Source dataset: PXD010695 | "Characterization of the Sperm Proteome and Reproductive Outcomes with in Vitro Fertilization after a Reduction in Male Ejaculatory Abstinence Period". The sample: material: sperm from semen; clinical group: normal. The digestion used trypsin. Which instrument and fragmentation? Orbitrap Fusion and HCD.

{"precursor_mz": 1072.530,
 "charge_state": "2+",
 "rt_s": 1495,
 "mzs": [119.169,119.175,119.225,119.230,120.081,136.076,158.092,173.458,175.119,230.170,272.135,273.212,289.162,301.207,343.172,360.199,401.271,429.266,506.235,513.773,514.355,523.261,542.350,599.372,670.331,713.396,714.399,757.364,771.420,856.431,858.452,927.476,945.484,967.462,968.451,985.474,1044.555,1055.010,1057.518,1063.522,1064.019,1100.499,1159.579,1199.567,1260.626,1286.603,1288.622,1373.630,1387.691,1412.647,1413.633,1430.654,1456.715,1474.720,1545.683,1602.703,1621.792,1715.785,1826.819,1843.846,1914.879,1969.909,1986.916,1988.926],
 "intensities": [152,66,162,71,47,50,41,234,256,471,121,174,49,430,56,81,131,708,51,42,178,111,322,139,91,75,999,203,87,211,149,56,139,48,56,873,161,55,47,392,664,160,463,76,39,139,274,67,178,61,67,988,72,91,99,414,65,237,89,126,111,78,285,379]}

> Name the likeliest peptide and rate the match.
[TMT6plex]-AQLGN[Deamidated]GSSVDEVSFYANR
Assignment confidence: 99%

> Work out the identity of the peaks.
{"120.08": "imm. F", "136.08": "imm. Y", "158.09": "y1-NH3+", "175.12": "y1+", "230.17": "tag ion", "272.14": "y2-NH3+", "273.21": "a1+", "289.16": "y2+", "301.21": "b1+", "343.17": "y3-NH3+", "360.20": "y3+", "401.27": "a2+", "429.27": "b2+", "506.24": "y4-NH3+", "514.36": "a3+", "523.26": "y4+", "542.35": "b3+", "599.37": "b4+", "670.33": "y5+", "714.40": "b5+", "757.36": "y6+", "771.42": "b6+", "856.43": "y7+", "858.45": "b7+", "927.48": "b8-H2O+", "945.48": "b8+", "967.46": "y8-H2O+", "968.45": "y8-NH3+", "985.47": "y8+", "1044.56": "b9+", "1063.52": "precursor-H2O++", "1064.02": "precursor-NH3++", "1100.50": "y9+", "1159.58": "b10+", "1199.57": "y10+", "1260.63": "a11+", "1286.60": "y11+", "1288.62": "b11+", "1373.63": "y12+", "1387.69": "b12+", "1412.65": "y13-H2O+", "1413.63": "y13-NH3+", "1430.65": "y13+", "1456.72": "b13-H2O+", "1474.72": "b13+", "1545.68": "y14+", "1602.70": "y15+", "1621.79": "b14+", "1715.79": "y16+", "1826.82": "y17-NH3+", "1843.85": "y17+"}

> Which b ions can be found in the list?
b1, b2, b3, b4, b5, b6, b7, b8, b9, b10, b11, b12, b13 and b14.

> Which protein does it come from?
A-kinase anchor protein 3 (AKAP3, O75969), residues 113 to 130.

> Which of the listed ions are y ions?
y1, y2, y3, y4, y5, y6, y7, y8, y9, y10, y11, y12, y13, y14, y15, y16 and y17.